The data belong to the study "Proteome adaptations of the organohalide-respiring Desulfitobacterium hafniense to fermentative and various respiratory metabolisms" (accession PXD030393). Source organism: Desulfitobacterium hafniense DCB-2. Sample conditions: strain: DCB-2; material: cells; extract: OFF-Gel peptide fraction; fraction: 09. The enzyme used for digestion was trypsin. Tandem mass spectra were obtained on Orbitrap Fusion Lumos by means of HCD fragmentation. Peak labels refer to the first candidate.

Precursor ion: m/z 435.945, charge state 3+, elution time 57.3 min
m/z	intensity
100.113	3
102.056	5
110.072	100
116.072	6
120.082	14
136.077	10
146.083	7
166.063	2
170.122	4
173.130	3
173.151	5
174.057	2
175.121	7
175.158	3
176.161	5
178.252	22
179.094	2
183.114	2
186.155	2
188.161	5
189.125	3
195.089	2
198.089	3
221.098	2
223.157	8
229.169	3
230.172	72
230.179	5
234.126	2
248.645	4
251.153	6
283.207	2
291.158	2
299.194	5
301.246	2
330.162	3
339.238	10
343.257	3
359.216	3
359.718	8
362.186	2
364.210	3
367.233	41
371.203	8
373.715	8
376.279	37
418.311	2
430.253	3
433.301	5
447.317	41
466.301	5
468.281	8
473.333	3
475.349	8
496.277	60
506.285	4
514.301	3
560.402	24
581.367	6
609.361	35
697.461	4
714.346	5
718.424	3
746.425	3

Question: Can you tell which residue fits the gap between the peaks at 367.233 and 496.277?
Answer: Measured gap 129.044 versus residue mass 129.043: a match to glutamate (E).

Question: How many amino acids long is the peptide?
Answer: 7 residues in total.

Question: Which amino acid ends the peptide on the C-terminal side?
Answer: Lysine, symbol K.

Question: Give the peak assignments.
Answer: 110.072 is immonium H; 230.172 is cleaved tag; 496.277 is b2; 367.233 is b1; 447.317 is y2; 376.279 is y1; 609.361 is b3; 560.402 is y3; 339.238 is a1; 223.157 is LH-28 internal; 468.281 is a2; 373.715 is b4(2+); 251.153 is LH internal; 581.367 is a3; 102.056 is immonium E; 697.461 is y4; 248.645 is b2(2+); 430.253 is b5(2+); 746.425 is b4; 718.424 is a4

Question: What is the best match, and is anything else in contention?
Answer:
1. (tmt)-HELHLAK(tmt): 99%

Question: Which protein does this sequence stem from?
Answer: 4-hydroxy-2-oxovalerate aldolase (Dhaf_1245, B8G187), residues 92 to 98.

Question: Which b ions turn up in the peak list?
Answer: b1, b2, b3, b4 and b5.

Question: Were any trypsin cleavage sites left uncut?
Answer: Missed cleavages: none.